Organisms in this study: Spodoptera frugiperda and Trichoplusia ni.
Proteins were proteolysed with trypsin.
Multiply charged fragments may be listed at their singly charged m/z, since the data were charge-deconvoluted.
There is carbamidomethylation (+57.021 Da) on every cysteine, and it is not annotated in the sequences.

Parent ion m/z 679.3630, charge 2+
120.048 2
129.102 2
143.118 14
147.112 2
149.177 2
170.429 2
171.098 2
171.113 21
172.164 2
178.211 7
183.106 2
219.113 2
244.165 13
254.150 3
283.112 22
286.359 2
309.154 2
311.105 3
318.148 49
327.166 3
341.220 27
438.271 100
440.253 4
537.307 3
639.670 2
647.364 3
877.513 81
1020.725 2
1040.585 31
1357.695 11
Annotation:
147.112: y1 +K
244.165: y2 +P
341.220: y3 +P
438.271: y4 +P
877.513: y8
1040.585: y9 +Y
171.113: b2 +GI
318.148: b3 +M(+15.99)
129.102: y1-H2O
254.150: b3-CH4SO
143.118: a2
647.364: parent-CH4SO^2
283.112: internal-M(+15.99)Y-CO
309.154: internal-PTQ-H2O
311.105: internal-M(+15.99)Y
327.166: internal-PTQ
440.253: internal-PTQL
537.307: internal-PTQLP
Leading candidate: GIM(+15.99)YPTQLPPPK (0.99)
Modifications: oxidation on M3
Formula: C63H100N14O17S
Calculated mass: 1356.7112 Da
Mass error: +0.2 ppm
Cleavages seen: 7 of 11
From protein: Ribonuclease Oy (LOC113497283, A0A7E5VW61)
Location: 245-256
Species: Trichoplusia ni
Neutral mass: 1356.711 Da
Residues whose order the peaks leave open: G1-I2, P5-L8